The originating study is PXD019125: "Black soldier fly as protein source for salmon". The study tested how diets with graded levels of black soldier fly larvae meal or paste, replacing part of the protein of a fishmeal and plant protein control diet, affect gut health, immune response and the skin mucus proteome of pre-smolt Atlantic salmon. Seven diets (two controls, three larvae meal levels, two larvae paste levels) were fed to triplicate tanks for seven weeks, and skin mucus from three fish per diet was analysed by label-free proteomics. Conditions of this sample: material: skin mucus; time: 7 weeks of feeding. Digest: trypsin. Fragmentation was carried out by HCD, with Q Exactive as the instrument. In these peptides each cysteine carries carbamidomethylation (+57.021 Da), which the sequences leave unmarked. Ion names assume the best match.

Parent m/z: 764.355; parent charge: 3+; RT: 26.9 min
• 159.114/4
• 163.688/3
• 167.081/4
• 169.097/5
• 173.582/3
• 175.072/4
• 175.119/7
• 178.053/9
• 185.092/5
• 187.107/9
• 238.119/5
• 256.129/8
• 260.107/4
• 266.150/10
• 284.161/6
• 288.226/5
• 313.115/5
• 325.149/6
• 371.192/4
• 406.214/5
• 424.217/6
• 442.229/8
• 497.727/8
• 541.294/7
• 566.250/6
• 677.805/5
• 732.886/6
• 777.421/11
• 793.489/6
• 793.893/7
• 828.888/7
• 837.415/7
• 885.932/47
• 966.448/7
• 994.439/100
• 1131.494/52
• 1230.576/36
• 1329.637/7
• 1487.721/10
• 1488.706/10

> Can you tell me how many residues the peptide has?
Its length is 21 residues.

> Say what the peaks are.
y1 = 175.119, y8 = 994.439, y8++ = 497.727, y9 = 1131.494, y9++ = 566.250, y10 = 1230.576, y11 = 1329.637, y13 = 1487.721, y14++ = 793.893, y15++ = 837.415, y16++ = 885.932, b2 = 187.107, y15-NH3++ = 828.888, b2-H2O = 169.097, b3-H2O = 256.129, a2 = 159.114, PS-H2O internal = 167.081, SS internal = 175.072, PS internal = 185.092, PSV-H2O internal = 266.150, PSV internal = 284.161, PSVS internal = 371.192, PSVSA internal = 442.229

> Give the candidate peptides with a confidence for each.
1. VSSSCPSVSAVVHPCTSNPYR | 99%

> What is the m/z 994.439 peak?
The ion observed at m/z 994.439 is y8. It represents the last 8 residues (PCTSNPYR), charge 1+.

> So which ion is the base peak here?
Ion: y8. m/z: 994.439. Corresponds to the last 8 residues (PCTSNPYR), charge 1+.

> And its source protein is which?
Mucin-5AC (LOC106587462, A0ABM3E1Z7), residues 1051 to 1071.